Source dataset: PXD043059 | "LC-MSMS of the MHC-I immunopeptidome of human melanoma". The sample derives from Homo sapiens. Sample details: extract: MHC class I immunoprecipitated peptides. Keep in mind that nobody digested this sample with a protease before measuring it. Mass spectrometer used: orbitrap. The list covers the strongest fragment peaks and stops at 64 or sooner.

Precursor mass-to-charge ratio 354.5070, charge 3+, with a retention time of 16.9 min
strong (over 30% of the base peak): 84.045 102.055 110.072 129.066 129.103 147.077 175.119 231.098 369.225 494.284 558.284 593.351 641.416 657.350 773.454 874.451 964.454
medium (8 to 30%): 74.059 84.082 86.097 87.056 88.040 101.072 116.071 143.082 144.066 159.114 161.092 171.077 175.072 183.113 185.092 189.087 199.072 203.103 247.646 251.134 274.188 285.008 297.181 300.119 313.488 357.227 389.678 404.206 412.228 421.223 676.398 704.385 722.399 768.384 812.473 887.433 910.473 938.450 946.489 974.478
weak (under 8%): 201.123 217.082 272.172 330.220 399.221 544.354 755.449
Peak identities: 558.284 y4; 657.350 y5; 147.077 a2; 494.284 y4-64; 102.055 imm E; 175.119 y1; 84.045 imm E-18; 110.072 imm H; 593.351 y5-64; 357.227 y3-64; 175.072 b2; 74.059 imm T; 768.384 y6-18; 421.223 y3; 722.399 y6-64; 910.473 y8-64; 274.188 y2; 974.478 y8
Best hit: SSTEVHM(+15.99)VR, 99%
Mods: oxidation on M7
Elemental formula: C42H72N14O16S
Theoretical neutral mass: 1060.4971 Da
Protein's organism: Homo sapiens
Precursor neutral mass: 1060.499 Da
Order not fixed by the main ion series: T3-E4